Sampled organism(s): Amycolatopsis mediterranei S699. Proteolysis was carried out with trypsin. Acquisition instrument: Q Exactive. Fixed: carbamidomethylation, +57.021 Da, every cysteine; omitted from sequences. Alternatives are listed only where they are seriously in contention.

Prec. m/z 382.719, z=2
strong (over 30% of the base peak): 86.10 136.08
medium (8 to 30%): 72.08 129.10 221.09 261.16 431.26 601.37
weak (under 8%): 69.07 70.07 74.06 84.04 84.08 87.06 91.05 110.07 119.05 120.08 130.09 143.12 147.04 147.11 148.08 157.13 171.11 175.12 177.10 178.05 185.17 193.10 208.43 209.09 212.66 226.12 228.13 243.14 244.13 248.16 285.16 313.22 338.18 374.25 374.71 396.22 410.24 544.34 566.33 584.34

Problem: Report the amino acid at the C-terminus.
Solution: K = lysine.

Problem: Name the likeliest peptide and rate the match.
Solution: YGIGLNK [very strong]

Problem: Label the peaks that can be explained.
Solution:
mz,ion
84.08,K-NH3 immonium
86.10,L/I immonium
87.06,N immonium
129.10,y1-H2O+
130.09,y1-NH3+
136.08,Y immonium
143.12,int. GI-CO
147.11,y1+
171.11,int. GI
193.10,a2+
221.09,b2+
228.13,int. LN
243.14,y2-H2O+
244.13,y2-NH3+
261.16,y2+
285.16,int. GLN
431.26,y4+
544.34,y5+
584.34,y6-NH3+
601.37,y6+

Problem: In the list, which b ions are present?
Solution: b2.

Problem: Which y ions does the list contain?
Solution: y1, y2, y4, y5 and y6.

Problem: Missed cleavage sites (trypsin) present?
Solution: No, none.

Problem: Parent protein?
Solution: ABC transporter substrate-binding protein (RAM_12015, A0A9R0NUI9), residues 257 to 263.